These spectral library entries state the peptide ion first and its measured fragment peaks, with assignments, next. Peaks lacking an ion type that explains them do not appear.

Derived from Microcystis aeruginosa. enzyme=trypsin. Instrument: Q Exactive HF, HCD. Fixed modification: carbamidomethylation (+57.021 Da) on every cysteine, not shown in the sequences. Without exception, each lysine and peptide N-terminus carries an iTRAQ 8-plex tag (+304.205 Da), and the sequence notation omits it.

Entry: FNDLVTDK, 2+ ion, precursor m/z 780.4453
305.2092; 56 cleaved tag / 343.1602; 8 int NDL / 424.2817; 17 a1 / 440.2766; 14 y5²⁺ / 451.3147; 100 y1
452.2697; 35 b1 / 566.3305; 21 b2 / 667.3907; 21 y3 / 681.3466; 83 b3 / 766.4475; 16 y4
794.4302; 41 b4 / 879.5369; 10 y5 / 893.4974; 27 b5 / 976.5374; 7 b6-H2O / 994.5540; 9 b6
1108.6019; 10 y7 / 1109.5771; 21 b7
Confidence: high

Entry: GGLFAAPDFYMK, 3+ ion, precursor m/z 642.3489
104.0530; 6 immonium M / 136.0757; 52 immonium Y / 305.2096; 23 cleaved tag / 360.1556; 21 int PDF / 362.2302; 8 b1
419.2502; 20 b2 / 451.3152; 100 y1 / 504.3430; 18 a3 / 532.3372; 56 b3 / 582.3556; 29 y2
651.4108; 11 a4 / 679.4055; 54 b4 / 722.4467; 7 a5 / 745.4190; 13 y3 / 750.4422; 52 b5
821.4771; 30 b6 / 1033.5609; 10 b8 / 1104.5702; 6 y6
Confidence: high